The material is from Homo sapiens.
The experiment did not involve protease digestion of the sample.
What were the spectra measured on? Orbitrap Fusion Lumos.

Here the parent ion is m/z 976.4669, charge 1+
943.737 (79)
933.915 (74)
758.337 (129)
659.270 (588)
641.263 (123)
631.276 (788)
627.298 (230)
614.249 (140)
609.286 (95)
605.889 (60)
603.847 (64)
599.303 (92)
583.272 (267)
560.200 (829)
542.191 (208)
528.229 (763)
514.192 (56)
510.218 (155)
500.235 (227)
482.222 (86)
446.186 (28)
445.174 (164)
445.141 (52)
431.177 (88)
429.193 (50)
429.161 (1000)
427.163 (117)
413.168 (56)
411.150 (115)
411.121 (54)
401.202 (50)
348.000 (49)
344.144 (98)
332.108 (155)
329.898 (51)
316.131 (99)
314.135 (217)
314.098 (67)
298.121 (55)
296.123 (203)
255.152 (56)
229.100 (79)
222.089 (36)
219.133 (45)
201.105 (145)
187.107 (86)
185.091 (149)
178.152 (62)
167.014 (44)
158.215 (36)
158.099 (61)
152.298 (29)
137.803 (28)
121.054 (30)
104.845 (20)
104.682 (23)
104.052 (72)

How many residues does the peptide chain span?
The peptide has 9 residues.

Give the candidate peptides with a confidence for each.
MPSEDVVSL (prob. 99%)

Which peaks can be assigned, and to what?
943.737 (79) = n/a
933.915 (74) = n/a
758.337 (129) = b7+
659.270 (588) = b6+
641.263 (123) = b6-H2O+
631.276 (788) = a6+
627.298 (230) = PSEDVV internal
614.249 (140) = n/a
609.286 (95) = n/a
605.889 (60) = n/a
603.847 (64) = n/a
599.303 (92) = n/a
583.272 (267) = n/a
560.200 (829) = b5+
542.191 (208) = b5-H2O+
528.229 (763) = PSEDV internal
514.192 (56) = n/a
510.218 (155) = n/a
500.235 (227) = n/a
482.222 (86) = n/a
446.186 (28) = n/a
445.174 (164) = b4+
445.141 (52) = n/a
431.177 (88) = SEDV internal
429.193 (50) = n/a
429.161 (1000) = PSED internal
427.163 (117) = b4-H2O+
413.168 (56) = n/a
411.150 (115) = n/a
411.121 (54) = n/a
401.202 (50) = DVVS internal
348.000 (49) = n/a
344.144 (98) = EDV internal
332.108 (155) = SED internal
329.898 (51) = n/a
316.131 (99) = b3+
314.135 (217) = PSE internal
314.098 (67) = SED-H2O internal
298.121 (55) = n/a
296.123 (203) = PSE-H2O internal
255.152 (56) = n/a
229.100 (79) = b2+
222.089 (36) = n/a
219.133 (45) = y2+
201.105 (145) = a2+
187.107 (86) = n/a
185.091 (149) = n/a
178.152 (62) = n/a
167.014 (44) = n/a
158.215 (36) = n/a
158.099 (61) = n/a
152.298 (29) = n/a
137.803 (28) = n/a
121.054 (30) = n/a
104.845 (20) = n/a
104.682 (23) = n/a
104.052 (72) = imm M

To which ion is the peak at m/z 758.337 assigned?
m/z: 758.337 | Ion: b7+ | Description: the first 7 residues (MPSEDVV), charge 1+